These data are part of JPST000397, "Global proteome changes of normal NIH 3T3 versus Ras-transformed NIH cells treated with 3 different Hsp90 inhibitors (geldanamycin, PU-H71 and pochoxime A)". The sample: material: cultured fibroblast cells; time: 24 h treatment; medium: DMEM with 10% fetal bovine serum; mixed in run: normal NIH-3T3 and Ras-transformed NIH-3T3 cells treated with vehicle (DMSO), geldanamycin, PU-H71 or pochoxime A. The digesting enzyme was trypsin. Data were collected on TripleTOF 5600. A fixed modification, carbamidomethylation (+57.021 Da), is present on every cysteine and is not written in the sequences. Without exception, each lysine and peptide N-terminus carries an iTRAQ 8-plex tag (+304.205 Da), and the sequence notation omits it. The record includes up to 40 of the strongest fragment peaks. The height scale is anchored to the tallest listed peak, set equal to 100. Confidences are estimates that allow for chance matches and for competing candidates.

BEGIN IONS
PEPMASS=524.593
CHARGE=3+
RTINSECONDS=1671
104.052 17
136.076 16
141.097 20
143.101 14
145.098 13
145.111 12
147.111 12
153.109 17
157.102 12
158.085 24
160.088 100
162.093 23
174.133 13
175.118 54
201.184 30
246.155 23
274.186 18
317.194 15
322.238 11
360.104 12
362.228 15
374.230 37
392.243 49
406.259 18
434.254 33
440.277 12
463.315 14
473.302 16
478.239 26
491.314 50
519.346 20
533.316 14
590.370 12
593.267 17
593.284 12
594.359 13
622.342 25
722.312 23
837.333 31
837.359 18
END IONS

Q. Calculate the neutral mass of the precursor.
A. 1570.757 Da, calculated as (m/z − 1.00728) × 3.

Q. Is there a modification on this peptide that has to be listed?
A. Modifications to report: none.

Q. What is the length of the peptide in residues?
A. Residues: 11.

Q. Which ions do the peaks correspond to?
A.
y1 175.118
y2 246.155
y4 478.239
y5 593.267
y6 722.312
y7 837.333
b1 392.243
b2 491.314
b2-18 473.302
a2 463.315
a3 594.359
internal DED 360.104
Imm-M 104.052

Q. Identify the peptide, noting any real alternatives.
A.
1. SVMIDEDMTAR [99%]

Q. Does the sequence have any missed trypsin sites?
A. Zero missed sites.